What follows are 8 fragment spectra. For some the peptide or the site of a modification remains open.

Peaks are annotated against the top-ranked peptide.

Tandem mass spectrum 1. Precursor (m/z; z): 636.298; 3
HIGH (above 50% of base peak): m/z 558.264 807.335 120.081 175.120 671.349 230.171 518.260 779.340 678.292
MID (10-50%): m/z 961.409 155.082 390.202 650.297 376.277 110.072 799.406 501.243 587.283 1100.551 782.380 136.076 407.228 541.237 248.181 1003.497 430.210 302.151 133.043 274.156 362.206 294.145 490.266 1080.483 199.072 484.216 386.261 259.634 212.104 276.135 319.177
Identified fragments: y1 +R at 175.120, y4 +PNN[+0.9840] at 501.243, y5 +G at 558.264, y6 +L at 671.349, y7 +Q at 799.406, y9 +GF at 1003.497, y10 +P at 1100.551, b1 +[+229.1629]-C[+57.0215] at 390.202, b2 +Q at 518.260, b3 +C[+57.0215] at 678.292, b4 +E at 807.335, b6 +PG at 961.409, y4-NH3 at 484.216, y5-NH3 at 541.237, y7-NH3 at 782.380, a1 at 362.206, a2 at 490.266, a3 at 650.297, a4 at 779.340, int. PG at 155.082, int. PN at 212.104, int. FQ at 276.135, int. PGF at 302.151, int. PGFQ at 430.210, imm(F) at 120.081, imm(C(cam)) at 133.043, whole tag at 230.171
ID: [+229.1629]-C[+57.0215]QC[+57.0215]EPGFQLGPNN[+0.9840]R
Conf.: 0.95
Elemental formula: C76[13C]4H124N23[15N]O26S2
Observed mass: 1905.872 Da

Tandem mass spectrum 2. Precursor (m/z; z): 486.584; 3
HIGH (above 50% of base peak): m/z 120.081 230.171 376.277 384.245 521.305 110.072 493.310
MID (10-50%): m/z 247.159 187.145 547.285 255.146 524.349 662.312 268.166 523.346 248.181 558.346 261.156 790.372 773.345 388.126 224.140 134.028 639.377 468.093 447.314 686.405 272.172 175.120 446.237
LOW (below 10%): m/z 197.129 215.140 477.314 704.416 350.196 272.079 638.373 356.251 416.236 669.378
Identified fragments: y1 +R at 175.120, y2 +P at 272.172, y4 +SS at 446.237, y5 +T at 547.285, y6 +N[+0.9840] at 662.312, y7 +Q at 790.372, b2 +[+229.1629]-PG at 384.245, b3 +H at 521.305, b3++ at 261.156, y2-NH3 at 255.146, y7-NH3 at 773.345, a2 at 356.251, a3 at 493.310, imm(H) at 110.072, imm(F) at 120.081, whole tag at 230.171
ID: [+229.1629]-PGHFQN[+0.9840]TSSPR
Conf.: 0.99
Elemental formula: C60[13C]4H97N18[15N]O20
Observed mass: 1456.730 Da

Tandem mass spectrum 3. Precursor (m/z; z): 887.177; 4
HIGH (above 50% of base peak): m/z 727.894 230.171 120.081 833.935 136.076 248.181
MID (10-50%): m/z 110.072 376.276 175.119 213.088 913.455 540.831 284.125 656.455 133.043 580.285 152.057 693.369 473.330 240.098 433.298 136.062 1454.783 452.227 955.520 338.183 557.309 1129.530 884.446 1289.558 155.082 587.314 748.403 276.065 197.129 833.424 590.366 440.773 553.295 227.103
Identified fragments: y1 +R at 175.119, y2 +Y at 338.183, y3 +N at 452.227, y4 +Q at 580.285, y5 +I at 693.369, y7 +GY at 913.455, y9 +SE at 1129.530, y10 +C[+57.0215] at 1289.558, b5++ at 440.773, b7++ +LS at 540.831, b8++ +V at 590.366, b10 +C[+57.0215]D at 1454.783, b10++ at 727.894, b12++ +PD at 833.935, int. DP at 213.088, int. C[+57.0215]D at 276.065, imm(H) at 110.072, imm(F) at 120.081, imm(C(cam)) at 133.043, imm(Y) at 136.076, whole tag at 230.171
ID: [+229.1629]-LRPHFLSVC[+57.0215]DPDFSQIN[+0.9840]C[+57.0215]SEGYIQNYR
Conf.: 0.65
Next best: [+229.1629]-LRPHFLSVC[+57.0215]DPDFSQ[+0.9840]INC[+57.0215]SEGYIQNYR (0.20); something unlisted (0.15)
Observed mass: 3544.679 Da

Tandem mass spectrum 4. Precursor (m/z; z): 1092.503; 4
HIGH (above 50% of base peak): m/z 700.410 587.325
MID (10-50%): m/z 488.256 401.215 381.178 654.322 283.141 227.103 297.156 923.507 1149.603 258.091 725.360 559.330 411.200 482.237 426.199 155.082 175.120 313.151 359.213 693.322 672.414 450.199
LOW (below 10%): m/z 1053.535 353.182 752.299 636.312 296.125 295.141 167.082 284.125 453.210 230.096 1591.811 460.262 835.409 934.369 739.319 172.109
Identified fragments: no assignments
ID: no reliable match
Observed mass: 4365.983 Da

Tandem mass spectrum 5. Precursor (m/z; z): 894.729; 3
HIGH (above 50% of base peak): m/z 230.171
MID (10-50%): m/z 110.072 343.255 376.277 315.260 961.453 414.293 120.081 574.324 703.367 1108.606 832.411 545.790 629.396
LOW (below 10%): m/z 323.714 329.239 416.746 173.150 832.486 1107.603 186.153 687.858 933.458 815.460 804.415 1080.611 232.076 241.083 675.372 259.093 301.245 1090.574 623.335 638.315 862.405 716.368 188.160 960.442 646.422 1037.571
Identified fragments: y1 +K[+229.1629] at 376.277, y4 +GGR at 646.422, y4++ at 323.714, y6 +GE at 832.486, y6++ at 416.746, y8 +EE at 1090.574, y8++ at 545.790, b1 +[+229.1629]-I at 343.255, b2 +A at 414.293, b3 +C[+57.0215] at 574.324, b4 +E at 703.367, b5 +E at 832.411, b6 +E at 961.453, y4-NH3 at 629.396, y6-NH3 at 815.460, a1 at 315.260, a4 at 675.372, a5 at 804.415, a6 at 933.458, int. AC[+57.0215] at 232.076, int. EE-H2O at 241.083, int. EE at 259.093, imm(F) at 120.081, whole tag at 230.171
ID: [+229.1629]-IAC[+57.0215]EEEFS[+79.9663]DSDEEGEGGRK[+229.1629]
Conf.: 0.55
Next best: [+229.1629]-IAC[+57.0215]EEEFSDS[+79.9663]DEEGEGGRK[+229.1629] (0.40)
Localization is not certain.
Observed mass: 2681.165 Da

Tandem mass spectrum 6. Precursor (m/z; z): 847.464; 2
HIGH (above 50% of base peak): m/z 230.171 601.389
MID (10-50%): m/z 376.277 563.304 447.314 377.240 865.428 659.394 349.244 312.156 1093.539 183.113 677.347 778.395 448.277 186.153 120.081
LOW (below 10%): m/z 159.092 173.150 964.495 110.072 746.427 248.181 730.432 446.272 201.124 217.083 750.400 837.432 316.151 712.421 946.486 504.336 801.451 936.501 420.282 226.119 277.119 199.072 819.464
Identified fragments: y1 +K[+229.1629] at 376.277, y2 +Q at 504.336, y3 +P at 601.389, y4 +E at 730.432, b1 +[+229.1629]-F at 377.240, b2 +A at 448.277, b3 +N[+0.9840] at 563.304, b4 +N at 677.347, b5 +T at 778.395, b6 +S at 865.428, b7 +V at 964.495, b8 +E at 1093.539, y4-H2O at 712.421, b7-H2O at 946.486, a1 at 349.244, a2 at 420.282, a5 at 750.400, a6 at 837.432, a7 at 936.501, int. PQ at 226.119, int. SVE at 316.151, imm(F) at 120.081, whole tag at 230.171
ID: [+229.1629]-FAN[+0.9840]NTSVEPQK[+229.1629]
Conf.: 0.95
Elemental formula: C69[13C]8H122N16[15N]2O24
Observed mass: 1692.913 Da

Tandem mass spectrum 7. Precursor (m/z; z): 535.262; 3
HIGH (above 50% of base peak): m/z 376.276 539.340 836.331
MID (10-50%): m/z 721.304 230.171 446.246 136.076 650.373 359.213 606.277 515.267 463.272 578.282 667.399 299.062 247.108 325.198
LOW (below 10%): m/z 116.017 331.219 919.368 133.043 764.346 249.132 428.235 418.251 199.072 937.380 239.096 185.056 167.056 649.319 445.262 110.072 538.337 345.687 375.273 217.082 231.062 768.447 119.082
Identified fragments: y1 +K[+229.1629] at 376.276, y2 +Y at 539.340, y3 +Q at 667.399, y4 +T at 768.447, b1 +[+229.1629]-E at 359.213, b2 +S at 446.246, b3 +C[+57.0215] at 606.277, b4 +N[+0.9840] at 721.304, b5 +D at 836.331, b6 +T at 937.380, y3-NH3 at 650.373, b2-H2O at 428.235, b6-H2O at 919.368, a1 at 331.219, a2 at 418.251, a3 at 578.282, int. DT-H2O at 199.072, int. DT at 217.082, int. N[+0.9840]D at 231.062, imm(C(cam)) at 133.043, imm(Y) at 136.076, whole tag at 230.171
ID: [+229.1629]-ESC[+57.0215]N[+0.9840]DTQYK[+229.1629]
Conf.: 0.99
Elemental formula: C61[13C]8H108N14[15N]2O25S
Observed mass: 1602.764 Da

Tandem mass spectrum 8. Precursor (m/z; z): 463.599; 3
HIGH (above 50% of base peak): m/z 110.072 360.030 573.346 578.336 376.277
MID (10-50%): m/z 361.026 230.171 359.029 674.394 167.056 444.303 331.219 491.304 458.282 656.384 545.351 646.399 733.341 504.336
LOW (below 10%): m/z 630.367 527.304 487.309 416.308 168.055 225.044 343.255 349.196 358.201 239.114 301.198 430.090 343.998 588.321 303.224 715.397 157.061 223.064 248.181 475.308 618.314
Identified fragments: y1 +K[+229.1629] at 376.277, y2 +N[+0.9840] at 491.304, y3 +S at 578.336, y4 +H at 715.397, y4++ at 358.201, b1 +[+229.1629]-T at 331.219, b2 +L at 444.303, b3 +E at 573.346, b4 +T at 674.394, y4-H2O++ at 349.196, b4-H2O at 656.384, a1 at 303.224, a2 at 416.308, a3 at 545.351, a4 at 646.399, int. TH at 239.114, imm(H) at 110.072, whole tag at 230.171
ID: [+229.1629]-TLETHSN[+0.9840]K[+229.1629]
Conf.: 0.99
Elemental formula: C54[13C]8H103N13[15N]2O20
Observed mass: 1387.775 Da

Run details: The sample is from Mus musculus.